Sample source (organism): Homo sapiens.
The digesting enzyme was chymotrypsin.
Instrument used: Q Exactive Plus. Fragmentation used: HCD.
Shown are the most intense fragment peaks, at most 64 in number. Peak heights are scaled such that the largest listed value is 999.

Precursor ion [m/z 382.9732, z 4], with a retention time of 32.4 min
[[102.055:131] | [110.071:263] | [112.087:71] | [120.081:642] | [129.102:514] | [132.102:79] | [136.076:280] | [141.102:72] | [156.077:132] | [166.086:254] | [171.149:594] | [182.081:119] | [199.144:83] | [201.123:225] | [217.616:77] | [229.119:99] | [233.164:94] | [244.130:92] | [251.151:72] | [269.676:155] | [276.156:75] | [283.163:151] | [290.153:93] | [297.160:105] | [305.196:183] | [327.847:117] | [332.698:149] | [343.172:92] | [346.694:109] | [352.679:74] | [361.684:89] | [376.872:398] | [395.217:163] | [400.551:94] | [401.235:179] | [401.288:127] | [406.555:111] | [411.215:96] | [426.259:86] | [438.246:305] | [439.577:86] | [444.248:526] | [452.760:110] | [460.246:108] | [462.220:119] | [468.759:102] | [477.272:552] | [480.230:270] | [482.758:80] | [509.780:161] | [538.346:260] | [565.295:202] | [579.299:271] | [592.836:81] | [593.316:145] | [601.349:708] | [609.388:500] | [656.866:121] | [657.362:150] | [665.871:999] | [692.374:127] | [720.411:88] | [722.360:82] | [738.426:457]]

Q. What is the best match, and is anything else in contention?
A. VVEGRHIEAHRIL
Estimated probability: 0.99

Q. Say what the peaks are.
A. 132.102 is y1; 401.288 is y3; 538.346 is y4; 269.676 is y4++; 609.388 is y5; 305.196 is y5++; 738.426 is y6; 426.259 is y7++; 601.349 is y10++; 401.235 is y10+++; 665.871 is y11++; 444.248 is y11+++; 477.272 is y12+++; 199.144 is b2; 376.872 is b10+++; 720.411 is y6-H2O; 592.836 is y10-NH3++; 656.866 is y11-H2O++; 657.362 is y11-NH3++; 171.149 is a2; 201.123 is int. VE-CO; 229.119 is int. VE; 251.151 is int. HI; 343.172 is int. EGR; 480.230 is int. EGRH; 102.055 is imm(E); 110.071 is imm(H); 112.087 is imm(R-NH3)

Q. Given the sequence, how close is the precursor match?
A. Taking 382.9731 as the calculated m/z, the error equals +0.2 ppm.

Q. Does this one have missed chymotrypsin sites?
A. Missed sites: 0.